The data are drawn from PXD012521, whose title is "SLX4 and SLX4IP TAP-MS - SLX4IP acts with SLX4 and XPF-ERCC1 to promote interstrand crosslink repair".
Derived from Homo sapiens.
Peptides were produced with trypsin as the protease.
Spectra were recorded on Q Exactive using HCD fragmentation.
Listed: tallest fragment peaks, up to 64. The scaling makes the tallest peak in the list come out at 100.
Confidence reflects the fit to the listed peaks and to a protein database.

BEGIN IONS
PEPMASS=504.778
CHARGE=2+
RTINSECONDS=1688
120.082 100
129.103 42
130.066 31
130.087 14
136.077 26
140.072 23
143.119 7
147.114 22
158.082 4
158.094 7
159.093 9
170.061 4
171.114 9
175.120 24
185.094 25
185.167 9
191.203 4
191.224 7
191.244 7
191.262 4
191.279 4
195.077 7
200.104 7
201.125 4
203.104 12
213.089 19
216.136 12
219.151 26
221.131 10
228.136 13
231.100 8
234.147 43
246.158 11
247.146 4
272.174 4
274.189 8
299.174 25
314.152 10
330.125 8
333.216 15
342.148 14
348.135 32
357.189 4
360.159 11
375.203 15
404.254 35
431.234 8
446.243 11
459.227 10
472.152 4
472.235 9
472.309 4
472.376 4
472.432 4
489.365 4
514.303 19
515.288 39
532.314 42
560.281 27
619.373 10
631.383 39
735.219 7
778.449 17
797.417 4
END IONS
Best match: ETFVQAVSK
Confidence: 99%
Also possible: n/a
PTMs: none | Calculated mass: 1007.5288 Da | Intensity explained: 62% | Bond coverage: 7 of 8 | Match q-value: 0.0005 | Source protein: Condensin-2 complex subunit G2 (NCAPG2, Q86XI2) | Protein positions: 5-13 | Organism: Homo sapiens | Order not fixed by the main ion series: E1-T2
Peak assignments: 147.114 = y1; 234.147 = y2; 333.216 = y3; 404.254 = y4; 532.314 = y5; 631.383 = y6; 778.449 = y7; 231.100 = b2; 129.103 = y1-H2O; 130.087 = y1-NH3; 216.136 = y2-H2O; 514.303 = y5-H2O; 515.288 = y5-NH3; 213.089 = b2-H2O; 360.159 = b3-H2O; 459.227 = b4-H2O; 203.104 = a2; 143.119 = AV-CO internal; 171.114 = AV internal; 200.104 = QA internal; 219.151 = FV-CO internal; 228.136 = VQ internal; 247.146 = FV internal; 299.174 = VQA internal; 375.203 = FVQ internal; 446.243 = FVQA internal; 120.082 = imm F